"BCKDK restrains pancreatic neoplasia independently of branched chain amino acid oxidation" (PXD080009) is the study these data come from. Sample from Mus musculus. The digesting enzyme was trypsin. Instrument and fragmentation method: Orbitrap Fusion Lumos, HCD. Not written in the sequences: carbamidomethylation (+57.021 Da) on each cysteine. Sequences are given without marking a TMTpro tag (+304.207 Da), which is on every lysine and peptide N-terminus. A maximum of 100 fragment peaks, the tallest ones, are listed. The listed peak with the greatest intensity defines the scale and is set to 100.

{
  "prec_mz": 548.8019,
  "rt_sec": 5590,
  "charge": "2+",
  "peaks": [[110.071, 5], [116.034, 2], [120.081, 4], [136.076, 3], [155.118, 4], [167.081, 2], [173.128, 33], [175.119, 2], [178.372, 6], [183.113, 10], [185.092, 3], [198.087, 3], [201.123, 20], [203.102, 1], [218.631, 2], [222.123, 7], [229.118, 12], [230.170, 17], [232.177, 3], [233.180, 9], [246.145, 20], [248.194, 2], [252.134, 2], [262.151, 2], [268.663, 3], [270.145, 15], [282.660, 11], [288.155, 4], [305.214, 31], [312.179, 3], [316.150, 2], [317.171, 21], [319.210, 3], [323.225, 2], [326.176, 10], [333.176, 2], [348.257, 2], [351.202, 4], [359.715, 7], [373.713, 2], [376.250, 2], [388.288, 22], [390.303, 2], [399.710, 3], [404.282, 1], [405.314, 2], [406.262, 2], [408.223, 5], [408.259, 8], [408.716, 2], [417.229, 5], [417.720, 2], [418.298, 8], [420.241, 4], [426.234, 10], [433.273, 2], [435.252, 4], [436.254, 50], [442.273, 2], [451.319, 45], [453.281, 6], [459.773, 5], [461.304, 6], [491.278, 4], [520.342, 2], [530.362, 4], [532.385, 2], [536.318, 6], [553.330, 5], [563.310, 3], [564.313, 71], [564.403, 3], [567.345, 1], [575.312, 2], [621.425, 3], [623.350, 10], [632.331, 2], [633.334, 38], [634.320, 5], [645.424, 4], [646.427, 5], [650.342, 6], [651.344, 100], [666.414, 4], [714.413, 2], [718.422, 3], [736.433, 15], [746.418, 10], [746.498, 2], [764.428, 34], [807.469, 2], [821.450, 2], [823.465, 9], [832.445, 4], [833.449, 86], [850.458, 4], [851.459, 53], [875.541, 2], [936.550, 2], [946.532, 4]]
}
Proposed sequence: MQSLSLN [good]
Modifications: only the fixed ones
Theoretical neutral mass: 1095.5919 Da
Explained intensity: 65%
Bond coverage: 5 of 6
From protein: 28 kDa heat- and acid-stable phosphoprotein (Pdap1, Q3UHX2)
Position in protein: 174-180
Organism: Mus musculus
Precursor neutral mass: 1095.589 Da
Assigned peaks: 116.034 is y1-NH3, 173.128 is internal SL-CO, 183.113 is internal SL-H2O, 201.123 is internal SL, 229.118 is y2-NH3, 246.145 is y2, 270.145 is internal SLS-H2O, 288.155 is internal SLS, 305.214 is intact tag, 316.150 is y3-NH3, 333.176 is y3, 408.259 is a1, 436.254 is b1, 536.318 is a2, 564.313 is b2, 623.350 is a3, 633.334 is b3-H2O, 634.320 is b3-NH3, 651.344 is b3, 736.433 is a4, 746.418 is b4-H2O, 764.428 is b4, 823.465 is a5, 833.449 is b5-H2O, 851.459 is b5, 946.532 is b6-H2O